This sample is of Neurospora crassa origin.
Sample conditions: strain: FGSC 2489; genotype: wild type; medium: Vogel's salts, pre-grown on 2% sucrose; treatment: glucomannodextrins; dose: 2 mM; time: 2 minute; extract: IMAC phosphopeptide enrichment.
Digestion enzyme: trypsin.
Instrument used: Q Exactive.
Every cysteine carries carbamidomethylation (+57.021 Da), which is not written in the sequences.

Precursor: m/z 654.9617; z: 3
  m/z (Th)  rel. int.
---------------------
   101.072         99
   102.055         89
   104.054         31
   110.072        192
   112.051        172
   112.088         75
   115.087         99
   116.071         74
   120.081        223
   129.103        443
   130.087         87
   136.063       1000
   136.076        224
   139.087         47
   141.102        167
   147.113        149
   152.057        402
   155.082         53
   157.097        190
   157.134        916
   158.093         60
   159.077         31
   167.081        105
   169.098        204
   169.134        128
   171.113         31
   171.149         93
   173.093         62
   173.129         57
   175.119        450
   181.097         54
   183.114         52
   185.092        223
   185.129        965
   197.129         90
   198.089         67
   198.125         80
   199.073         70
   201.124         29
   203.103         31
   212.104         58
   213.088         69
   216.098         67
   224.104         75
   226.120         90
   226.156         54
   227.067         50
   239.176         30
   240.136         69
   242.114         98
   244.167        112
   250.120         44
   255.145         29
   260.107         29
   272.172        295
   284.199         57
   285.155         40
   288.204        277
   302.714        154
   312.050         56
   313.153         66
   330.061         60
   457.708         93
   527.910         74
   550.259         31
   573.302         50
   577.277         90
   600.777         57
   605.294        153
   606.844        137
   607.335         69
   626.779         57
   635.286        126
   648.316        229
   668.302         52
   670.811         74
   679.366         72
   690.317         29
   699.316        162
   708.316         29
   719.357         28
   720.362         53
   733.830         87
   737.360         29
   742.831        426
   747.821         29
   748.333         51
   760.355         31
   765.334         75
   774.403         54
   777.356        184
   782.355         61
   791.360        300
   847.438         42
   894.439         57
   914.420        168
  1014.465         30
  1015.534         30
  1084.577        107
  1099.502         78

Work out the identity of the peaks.
101.072 -> imm Q, 102.055 -> imm E, 110.072 -> imm H, 112.088 -> imm R-NH3, 157.134 -> a2, 158.093 -> y1-NH3, 175.119 -> y1, 185.129 -> b2, 198.089 -> internal SGA-H2O, 216.098 -> internal SGA, 224.104 -> internal PSG-H2O, 242.114 -> internal PSG, 284.199 -> b3, 288.204 -> y2, 313.153 -> internal PSGA, 457.708 -> y7++, 550.259 -> y9++, 577.277 -> y4, 600.777 -> y10++, 635.286 -> y11-H3PO4++, 648.316 -> y5, 670.811 -> y12-H3PO4++, 699.316 -> y13-H3PO4++, 742.831 -> y14-H3PO4++, 777.356 -> y6, 791.360 -> y15-H3PO4++, 914.420 -> y7, 1099.502 -> y9

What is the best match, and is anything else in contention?
1) AIVPSGAS[+79.9663]TGQHEACELR, probability 0.95

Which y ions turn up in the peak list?
y1, y2, y4, y5, y6, y7, y9 and y10.

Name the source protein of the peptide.
Enolase (emp-7, Q7RV85), residues 33 to 50.